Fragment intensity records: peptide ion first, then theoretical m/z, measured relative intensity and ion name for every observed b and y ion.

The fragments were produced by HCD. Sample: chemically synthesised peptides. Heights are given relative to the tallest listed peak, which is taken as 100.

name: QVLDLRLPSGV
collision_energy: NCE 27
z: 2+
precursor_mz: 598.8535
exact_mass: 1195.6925
mz: [118.086, 175.108, 228.134, 262.140, 341.218, 359.193, 456.245, 472.277, 485.290, 540.314, 569.329, 628.378, 725.430, 741.462, 838.515, 856.489, 969.573, 1068.641, 1079.621]
int: [6, 12, 26, 2, 4, 27, 2, 8, 6, 5, 1, 24, 4, 49, 7, 59, 100, 7, 2]
annotation: ["y1", "y2", "b2", "y3", "b3", "y4", "b4", "y5", "y9^2+", "b10^2+", "b5", "y6", "b6", "y7", "b7", "y8", "y9", "y10", "b10"]

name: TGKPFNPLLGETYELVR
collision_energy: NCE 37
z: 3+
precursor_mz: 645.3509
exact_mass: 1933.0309
mz: [159.076, 175.119, 266.150, 274.187, 287.171, 323.171, 371.698, 384.224, 387.271, 428.240, 516.314, 531.293, 645.336, 679.377, 742.388, 780.425, 855.472, 909.468, 966.489, 1025.578, 1079.573, 1192.657]
int: [5, 27, 2, 5, 6, 13, 26, 3, 15, 3, 14, 5, 100, 21, 2, 31, 13, 11, 80, 2, 58, 3]
annotation: ["b2", "y1", "b5^2+", "y2", "b3", "b6^2+", "b7^2+", "b4", "y3", "b8^2+", "y4", "b5", "b6", "y5", "b7", "y6", "b8", "y7", "y8", "b10", "y9", "y10"]

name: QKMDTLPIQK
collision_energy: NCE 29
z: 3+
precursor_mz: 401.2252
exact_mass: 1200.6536
mz: [147.113, 243.158, 257.161, 275.171, 302.642, 388.201, 388.255, 485.308, 503.228, 598.392, 604.276, 717.360]
int: [9, 38, 24, 31, 2, 2, 16, 100, 2, 2, 13, 2]
annotation: ["y1", "y4^2+", "b2", "y2", "b5^2+", "b3", "y3", "y4", "b4", "y5", "b5", "b6"]

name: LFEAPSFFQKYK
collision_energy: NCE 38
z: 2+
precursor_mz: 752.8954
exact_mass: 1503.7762
mz: [147.113, 261.160, 310.176, 390.202, 438.271, 461.239, 474.253, 522.779, 558.292, 566.330, 696.353, 713.398, 860.466, 947.499, 1044.551, 1115.588, 1244.631, 1391.699]
int: [9, 100, 16, 33, 19, 5, 3, 20, 5, 13, 2, 18, 14, 17, 57, 16, 11, 3]
annotation: ["y1", "b2", "y2", "b3", "y3", "b4", "y7^2+", "y8^2+", "b5", "y4", "y11^2+", "y5", "y6", "y7", "y8", "y9", "y10", "y11"]

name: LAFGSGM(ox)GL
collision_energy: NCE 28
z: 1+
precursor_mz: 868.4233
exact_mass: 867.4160
mz: [336.159, 393.180, 476.250, 480.212, 537.234, 680.307, 684.302, 737.329, 755.339]
int: [26, 18, 9, 24, 30, 17, 100, 23, 17]
annotation: ["y3", "y4", "b5", "y5", "y6", "b7", "y7", "b8", "y8"]

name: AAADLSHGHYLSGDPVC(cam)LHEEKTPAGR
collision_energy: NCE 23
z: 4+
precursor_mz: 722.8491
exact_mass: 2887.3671
mz: [143.081, 430.704, 512.236, 568.778, 612.294, 698.318, 723.342, 747.380, 816.389, 833.404, 854.084, 860.401, 876.920, 892.426, 916.105, 933.462]
int: [1, 2, 3, 3, 1, 3, 100, 6, 2, 2, 1, 1, 6, 3, 4, 2]
annotation: ["b2", "b9^2+", "b10^2+", "b11^2+", "b12^2+", "b14^2+", "b8", "y13^2+", "y22^3+", "y15^2+", "y23^3+", "b9", "y16^2+", "y24^3+", "y25^3+", "y17^2+"]

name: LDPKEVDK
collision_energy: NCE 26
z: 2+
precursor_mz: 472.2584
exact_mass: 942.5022
mz: [147.113, 229.118, 262.140, 358.203, 361.208, 415.716, 454.266, 490.251, 618.346, 715.398, 797.404, 830.425]
int: [4, 15, 1, 100, 1, 6, 1, 3, 3, 34, 2, 4]
annotation: ["y1", "b2", "y2", "y6^2+", "y3", "y7^2+", "b4", "y4", "y5", "y6", "b7", "y7"]